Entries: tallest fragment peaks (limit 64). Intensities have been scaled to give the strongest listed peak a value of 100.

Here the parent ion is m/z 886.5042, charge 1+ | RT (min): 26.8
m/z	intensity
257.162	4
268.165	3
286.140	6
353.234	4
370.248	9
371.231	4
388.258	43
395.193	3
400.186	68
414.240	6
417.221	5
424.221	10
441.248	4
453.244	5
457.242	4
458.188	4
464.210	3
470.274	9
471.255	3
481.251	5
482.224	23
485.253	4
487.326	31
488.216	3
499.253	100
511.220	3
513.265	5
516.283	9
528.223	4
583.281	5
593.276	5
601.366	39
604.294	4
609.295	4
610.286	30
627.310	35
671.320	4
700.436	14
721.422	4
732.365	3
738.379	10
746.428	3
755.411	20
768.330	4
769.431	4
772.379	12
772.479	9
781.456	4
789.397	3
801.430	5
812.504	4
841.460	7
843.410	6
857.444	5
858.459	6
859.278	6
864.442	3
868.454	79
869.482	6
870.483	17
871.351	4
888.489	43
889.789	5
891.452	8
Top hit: DAVNVQKI
Estimated probability: 99%
Next best: none close
Theoretical neutral mass: 885.4920 Da | Backbone bonds with an ion: 6 of 7 | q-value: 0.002 | Protein match: DNA-directed RNA polymerase II subunit RPB2 (POLR2B, P30876) | Position in protein: 1004-1011 | Observed mass: 885.497 Da
Ion assignments: 257.16 internal-QK | 286.14 b3 | 370.25 y3-H2O | 388.26 y3 | 400.19 b4 | 441.25 internal-VNVQ | 470.27 internal-NVQK | 471.26 a5 | 481.25 b5-H2O | 482.22 b5-NH3 | 487.33 y4 | 499.25 b5 | 601.37 y5 | 609.30 b6-H2O | 610.29 b6-NH3 | 627.31 b6 | 700.44 y6 | 738.38 b7-NH3 | 755.41 b7 | 869.48 prec-NH3

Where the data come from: Origin (species): Homo sapiens. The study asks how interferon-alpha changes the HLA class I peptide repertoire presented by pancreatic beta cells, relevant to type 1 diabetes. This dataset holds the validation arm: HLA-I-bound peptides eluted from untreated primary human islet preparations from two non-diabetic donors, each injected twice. These peptides were analyzed without prior protease digestion. Acquisition was done on timsTOF SCP.